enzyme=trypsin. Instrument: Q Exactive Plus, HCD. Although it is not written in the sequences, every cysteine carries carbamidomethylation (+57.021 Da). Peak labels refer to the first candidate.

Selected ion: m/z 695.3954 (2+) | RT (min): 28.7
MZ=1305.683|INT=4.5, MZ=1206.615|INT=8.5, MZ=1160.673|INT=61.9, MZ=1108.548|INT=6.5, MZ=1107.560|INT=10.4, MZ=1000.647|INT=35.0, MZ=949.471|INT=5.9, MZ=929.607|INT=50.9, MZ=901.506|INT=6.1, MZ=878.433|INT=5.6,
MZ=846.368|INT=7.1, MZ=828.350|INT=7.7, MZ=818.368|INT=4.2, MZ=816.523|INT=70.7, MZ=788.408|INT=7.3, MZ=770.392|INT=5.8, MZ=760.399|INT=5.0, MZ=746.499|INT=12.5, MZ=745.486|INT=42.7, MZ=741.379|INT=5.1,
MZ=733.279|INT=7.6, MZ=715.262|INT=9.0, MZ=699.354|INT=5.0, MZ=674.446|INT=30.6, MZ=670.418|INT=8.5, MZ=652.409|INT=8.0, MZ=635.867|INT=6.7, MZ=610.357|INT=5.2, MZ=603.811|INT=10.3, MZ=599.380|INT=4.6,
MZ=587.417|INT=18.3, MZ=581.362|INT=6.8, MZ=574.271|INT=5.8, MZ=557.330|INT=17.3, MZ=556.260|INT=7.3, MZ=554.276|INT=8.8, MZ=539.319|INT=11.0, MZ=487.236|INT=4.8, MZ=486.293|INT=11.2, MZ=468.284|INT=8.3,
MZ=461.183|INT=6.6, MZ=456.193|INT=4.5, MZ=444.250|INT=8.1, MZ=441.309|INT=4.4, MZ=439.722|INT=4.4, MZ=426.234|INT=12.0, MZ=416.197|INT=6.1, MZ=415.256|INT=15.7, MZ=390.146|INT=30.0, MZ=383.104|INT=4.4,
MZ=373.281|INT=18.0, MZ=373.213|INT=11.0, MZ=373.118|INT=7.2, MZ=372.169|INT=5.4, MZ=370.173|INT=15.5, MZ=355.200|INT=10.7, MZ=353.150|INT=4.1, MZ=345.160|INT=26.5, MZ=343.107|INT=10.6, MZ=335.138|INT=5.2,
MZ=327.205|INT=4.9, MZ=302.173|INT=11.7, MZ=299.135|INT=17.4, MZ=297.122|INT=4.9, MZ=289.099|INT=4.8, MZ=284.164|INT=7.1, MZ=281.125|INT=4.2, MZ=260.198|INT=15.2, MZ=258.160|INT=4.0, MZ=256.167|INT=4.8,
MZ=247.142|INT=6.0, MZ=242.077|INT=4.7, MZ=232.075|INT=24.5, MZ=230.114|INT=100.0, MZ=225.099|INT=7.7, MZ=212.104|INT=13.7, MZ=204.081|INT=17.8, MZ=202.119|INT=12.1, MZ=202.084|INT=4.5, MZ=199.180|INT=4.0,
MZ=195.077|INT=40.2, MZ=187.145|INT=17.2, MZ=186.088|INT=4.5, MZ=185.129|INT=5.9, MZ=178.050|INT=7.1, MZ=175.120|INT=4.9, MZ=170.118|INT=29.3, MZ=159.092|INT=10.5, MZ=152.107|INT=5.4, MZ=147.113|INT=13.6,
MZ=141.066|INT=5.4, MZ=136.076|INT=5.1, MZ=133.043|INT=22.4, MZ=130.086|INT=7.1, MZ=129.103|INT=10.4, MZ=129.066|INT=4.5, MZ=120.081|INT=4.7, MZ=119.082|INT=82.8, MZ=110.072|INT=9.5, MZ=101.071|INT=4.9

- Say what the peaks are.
  147.113: y1 +K
260.198: y2 +L
373.281: y3 +L
587.417: y4 +K[+86.0368]
674.446: y5 +S
745.486: y6 +A
816.523: y7 +A
929.607: y8 +L
1000.647: y9 +A
1160.673: y10 +C
230.114: b2 +TQ
390.146: b3 +C
461.183: b4 +A
574.271: b5 +L
129.103: y1-H2O
130.086: y1-NH3
635.867: y11-H2O 2+
212.104: b2-H2O
373.118: b3-NH3
556.260: b5-H2O
202.119: a2
185.129: int. AL
204.081: int. CA-CO
232.075: int. CA
256.167: int. ALA
284.164: int. SK[+86.0368]-H2O
289.099: int. QC
302.173: int. SK[+86.0368]
327.205: int. ALAA
345.160: int. CAL
355.200: int. ASK[+86.0368]-H2O
373.213: int. ASK[+86.0368]
415.256: int. SK[+86.0368]L
416.197: int. CALA
441.309: int. K[+86.0368]LL
444.250: int. AASK[+86.0368]
486.293: int. ASK[+86.0368]L
101.071: imm. Q
133.043: imm. C(cam)

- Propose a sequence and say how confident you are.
  TQCALAASK[+86.0368]LLK
Estimated probability: 0.90
Could also be: none

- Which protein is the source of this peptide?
  Vacuolar protein sorting-associated protein 35 (Vps35, Q9EQH3), residues 651 to 662.

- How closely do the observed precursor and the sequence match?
  Compared with the calculated m/z (695.3921), the error amounts to +4.7 ppm.

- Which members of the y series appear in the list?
  y1, y2, y3, y4, y5, y6, y7, y8, y9 and y10.

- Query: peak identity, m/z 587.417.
  The ion y4 gives the peak at m/z 587.417; it corresponds to the last 4 residues (KLLK), charge 1+.